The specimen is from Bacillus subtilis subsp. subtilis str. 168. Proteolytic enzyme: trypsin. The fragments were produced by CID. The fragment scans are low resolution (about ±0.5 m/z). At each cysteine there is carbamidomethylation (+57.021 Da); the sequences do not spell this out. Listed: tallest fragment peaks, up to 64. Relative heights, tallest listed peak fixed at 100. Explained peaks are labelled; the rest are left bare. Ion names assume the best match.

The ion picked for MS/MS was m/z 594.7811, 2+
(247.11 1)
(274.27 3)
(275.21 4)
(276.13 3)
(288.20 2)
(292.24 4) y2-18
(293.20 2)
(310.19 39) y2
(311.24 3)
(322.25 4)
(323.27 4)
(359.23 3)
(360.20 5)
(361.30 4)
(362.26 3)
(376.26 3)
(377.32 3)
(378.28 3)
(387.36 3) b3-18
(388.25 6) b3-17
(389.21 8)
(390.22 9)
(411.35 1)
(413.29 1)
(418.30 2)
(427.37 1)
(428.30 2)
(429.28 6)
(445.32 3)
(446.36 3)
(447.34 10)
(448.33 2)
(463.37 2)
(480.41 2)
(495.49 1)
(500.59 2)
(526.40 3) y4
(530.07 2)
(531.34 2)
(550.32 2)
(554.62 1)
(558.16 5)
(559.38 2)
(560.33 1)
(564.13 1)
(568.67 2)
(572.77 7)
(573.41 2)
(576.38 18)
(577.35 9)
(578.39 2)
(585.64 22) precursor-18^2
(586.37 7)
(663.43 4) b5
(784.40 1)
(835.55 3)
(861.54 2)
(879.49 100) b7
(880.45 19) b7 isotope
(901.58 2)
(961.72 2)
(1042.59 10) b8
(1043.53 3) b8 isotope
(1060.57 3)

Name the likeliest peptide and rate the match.
TFREETDYK [high, 90%]

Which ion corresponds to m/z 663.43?
The ion b5 accounts for m/z 663.43: the first 5 residues (TFREE), charge 1+.

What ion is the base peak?
That peak, m/z 879.49, is b7: the first 7 residues (TFREETD), charge 1+.

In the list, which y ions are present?
y2 and y4.

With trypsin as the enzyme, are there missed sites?
1 missed: after R3.